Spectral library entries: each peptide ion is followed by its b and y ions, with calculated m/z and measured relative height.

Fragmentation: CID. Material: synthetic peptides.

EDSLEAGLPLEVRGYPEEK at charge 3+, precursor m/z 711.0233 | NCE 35
245.077, 1.0 <b2>
276.155, 2.0 <y2>
332.109, 3.0 <b3>
439.722, 2.0 <y7(2+)>
445.193, 3.0 <b4>
489.256, 2.0 <y8(2+)>
502.251, 2.0 <y4>
553.777, 4.0 <y9(2+)>
574.235, 6.0 <b5>
610.320, 3.0 <y10(2+)>
645.273, 12.0 <b6>
658.846, 41.0 <y11(2+)>
665.314, 6.0 <y5>
702.294, 48.0 <b7>
705.367, 4.0 <b13(2+)>
715.388, 1.0 <y12(2+)>
722.336, 1.0 <y6>
733.878, 2.0 <b14(2+)>
743.899, 52.0 <y13(2+)>
779.417, 100.0 <y14(2+)>
815.378, 13.0 <b8>
843.938, 50.0 <y15(2+)>
878.437, 2.0 <y7>
900.481, 9.0 <y16(2+)>
912.431, 1.0 <b9>
928.457, 4.0 <b17(2+)>
943.997, 18.0 <y17(2+)>
1001.510, 5.0 <y18(2+)>
1025.515, 1.0 <b10>

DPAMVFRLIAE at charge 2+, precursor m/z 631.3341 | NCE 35
213.087, 3.0 <b2>
219.098, 28.0 <y2>
284.124, 11.0 <b3>
332.182, 4.0 <y3>
409.205, 5.0 <b7(2+)>
415.165, 14.0 <b4>
424.255, 2.0 <y7(2+)>
445.266, 7.0 <y4>
465.747, 16.0 <b8(2+)>
514.233, 25.0 <b5>
522.289, 29.0 <b9(2+)>
525.294, 5.0 <y9(2+)>
557.807, 90.0 <b10(2+)>
573.821, 11.0 <y10(2+)>
601.367, 17.0 <y5>
661.301, 8.0 <b6>
748.435, 34.0 <y6>
817.403, 13.0 <b7>
847.504, 29.0 <y7>
930.487, 30.0 <b8>
978.544, 9.0 <y8>
1043.571, 100.0 <b9>
1049.581, 2.0 <y9>
1114.608, 15.0 <b10>

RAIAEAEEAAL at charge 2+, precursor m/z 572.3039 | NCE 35
203.139, 3.0 <y2>
274.176, 1.0 <y3>
403.219, 2.0 <y4>
435.719, 5.0 <b8(2+)>
471.238, 47.0 <b9(2+)>
506.757, 100.0 <b10(2+)>
532.261, 1.0 <y5>
541.309, 5.0 <b5>
603.298, 1.0 <y6>
612.346, 2.0 <b6>
741.389, 3.0 <b7>
870.432, 4.0 <b8>
941.469, 14.0 <b9>
1012.506, 7.0 <b10>

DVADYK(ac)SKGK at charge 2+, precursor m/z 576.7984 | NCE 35
204.134, 7.0 <y2>
215.103, 18.0 <b2>
286.140, 5.0 <b3>
332.229, 3.0 <y3>
367.671, 2.0 <b6(2+)>
376.719, 14.0 <y6(2+)>
401.167, 13.0 <b4>
419.261, 16.0 <y4>
434.232, 12.0 <y7(2+)>
469.751, 100.0 <y8(2+)>
475.235, 1.0 <b8(2+)>
519.285, 56.0 <y9(2+)>
564.230, 5.0 <b5>
589.367, 17.0 <y5>
734.336, 9.0 <b6>
752.430, 40.0 <y6>
821.368, 5.0 <b7>
867.457, 36.0 <y7>
938.494, 54.0 <y8>
949.463, 4.0 <b8>
1006.484, 6.0 <b9>

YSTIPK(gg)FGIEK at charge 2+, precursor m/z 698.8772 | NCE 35
251.103, 1.0 <b2>
276.155, 1.0 <y2>
352.150, 3.0 <b3>
389.239, 2.0 <y3>
446.261, 4.0 <y4>
465.234, 5.0 <b4>
466.764, 24.0 <y7(2+)>
523.306, 6.0 <y8(2+)>
562.287, 1.0 <b5>
573.830, 5.0 <y9(2+)>
593.329, 3.0 <y5>
617.346, 2.0 <y10(2+)>
625.824, 2.0 <b10(2+)>
804.425, 2.0 <b6>
835.467, 2.0 <y6>
932.520, 100.0 <y7>
1045.604, 7.0 <y8>
1121.599, 1.0 <b9>
1146.652, 1.0 <y9>
1250.642, 3.0 <b10>

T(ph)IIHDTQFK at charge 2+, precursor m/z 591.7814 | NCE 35
262.147, 3.0 <y4(2+)>
273.128, 1.0 <b4(2+)>
294.181, 13.0 <y2>
295.105, 7.0 <b2>
330.641, 4.0 <b5(2+)>
381.165, 2.0 <b6(2+)>
388.190, 47.0 <y6(2+)>
408.189, 13.0 <b3>
422.240, 7.0 <y3>
444.732, 81.0 <y7(2+)>
501.274, 34.0 <y8(2+)>
518.729, 6.0 <b8(2+)>
523.287, 49.0 <y4>
545.248, 17.0 <b4>
638.314, 37.0 <y5>
660.275, 11.0 <b5>
775.373, 100.0 <y6>
888.457, 31.0 <y7>
889.382, 17.0 <b7>
1001.541, 4.0 <y8>
1036.450, 5.0 <b8>

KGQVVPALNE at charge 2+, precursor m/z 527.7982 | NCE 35
262.103, 18.0 <y2>
340.708, 2.0 <b7(2+)>
375.187, 5.0 <y3>
397.250, 10.0 <b8(2+)>
413.251, 11.0 <b4>
446.225, 2.0 <y4>
454.272, 11.0 <b9(2+)>
512.319, 100.0 <b5>
543.277, 84.0 <y5>
609.372, 1.0 <b6>
642.346, 8.0 <y6>
680.409, 17.0 <b7>
793.493, 50.0 <b8>
907.536, 21.0 <b9>